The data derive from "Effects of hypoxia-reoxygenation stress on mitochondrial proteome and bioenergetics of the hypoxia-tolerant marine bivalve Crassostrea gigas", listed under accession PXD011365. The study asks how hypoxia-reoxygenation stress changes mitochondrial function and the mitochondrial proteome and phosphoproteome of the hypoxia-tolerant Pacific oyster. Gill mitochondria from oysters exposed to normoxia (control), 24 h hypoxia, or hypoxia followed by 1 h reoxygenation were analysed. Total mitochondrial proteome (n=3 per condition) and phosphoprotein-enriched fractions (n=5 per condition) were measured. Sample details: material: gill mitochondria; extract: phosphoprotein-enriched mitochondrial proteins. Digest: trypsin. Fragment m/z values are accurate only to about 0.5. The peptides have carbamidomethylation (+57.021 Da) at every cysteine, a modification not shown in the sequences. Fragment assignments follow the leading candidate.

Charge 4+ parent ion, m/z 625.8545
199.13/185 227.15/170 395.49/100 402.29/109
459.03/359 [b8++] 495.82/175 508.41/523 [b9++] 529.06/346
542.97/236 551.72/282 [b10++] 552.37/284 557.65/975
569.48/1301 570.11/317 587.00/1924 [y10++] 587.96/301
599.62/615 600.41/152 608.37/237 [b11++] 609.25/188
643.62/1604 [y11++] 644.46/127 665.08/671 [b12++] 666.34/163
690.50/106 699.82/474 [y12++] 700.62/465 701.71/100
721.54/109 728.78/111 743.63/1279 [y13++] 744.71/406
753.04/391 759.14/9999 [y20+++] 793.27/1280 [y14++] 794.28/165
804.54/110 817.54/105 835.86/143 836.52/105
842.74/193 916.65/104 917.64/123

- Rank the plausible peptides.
  - LIPQHDIVVSLLPYVFHPDVAK [very high]

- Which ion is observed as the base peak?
  The m/z 759.14 peak is y20+++, meaning the last 20 residues (PQHDIVVSLLPYVFHPDVAK), charge 3+.

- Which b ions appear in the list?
  b8, b9, b10, b11 and b12.

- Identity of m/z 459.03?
  That peak, m/z 459.03, is b8++: the first 8 residues (LIPQHDIV), charge 2+.